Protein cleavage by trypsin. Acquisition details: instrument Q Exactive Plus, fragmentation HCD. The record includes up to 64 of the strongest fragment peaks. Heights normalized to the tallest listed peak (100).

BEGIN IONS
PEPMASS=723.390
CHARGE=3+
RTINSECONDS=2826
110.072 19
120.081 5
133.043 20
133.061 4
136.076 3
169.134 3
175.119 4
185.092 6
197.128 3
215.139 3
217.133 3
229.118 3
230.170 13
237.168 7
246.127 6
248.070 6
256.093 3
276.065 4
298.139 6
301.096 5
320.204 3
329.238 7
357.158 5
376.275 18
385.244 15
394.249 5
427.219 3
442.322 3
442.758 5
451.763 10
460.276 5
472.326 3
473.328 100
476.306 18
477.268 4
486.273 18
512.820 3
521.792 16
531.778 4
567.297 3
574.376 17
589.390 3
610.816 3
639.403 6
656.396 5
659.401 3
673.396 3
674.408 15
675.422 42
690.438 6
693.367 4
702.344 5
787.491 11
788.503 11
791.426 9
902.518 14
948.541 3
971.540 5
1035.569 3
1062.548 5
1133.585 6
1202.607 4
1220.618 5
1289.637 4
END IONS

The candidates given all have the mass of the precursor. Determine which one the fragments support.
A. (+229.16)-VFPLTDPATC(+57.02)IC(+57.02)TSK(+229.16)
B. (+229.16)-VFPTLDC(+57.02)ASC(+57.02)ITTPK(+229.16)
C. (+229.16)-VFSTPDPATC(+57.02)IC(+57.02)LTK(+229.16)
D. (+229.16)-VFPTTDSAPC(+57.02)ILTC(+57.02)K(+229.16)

Answer: B, (+229.16)-VFPTLDC(+57.02)ASC(+57.02)ITTPK(+229.16). Counting the matched b and y ions gives 5 for A, 16 for B, 3 for C and 4 for D.

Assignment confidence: very strong, 99%
Peaks accounted for:
473.328  y2
675.422  y4
133.043  immonium C(cam)
476.306  b2
376.275  y1
574.376  y3
674.408  b4
902.518  b6
230.170  whole tag
788.503  y5
787.491  b5
237.168  y2^2
329.238  b1
248.070  internal SC(+57.02)
1133.585  b8
656.396  b4-H2O
1220.618  b9
120.081  immonium F
1062.548  b7
276.065  internal DC(+57.02)
1202.607  b9-H2O
229.118  internal LD
427.219  internal PTLD
197.128  internal TL-H2O
948.541  y6
215.139  internal TL
1035.569  y7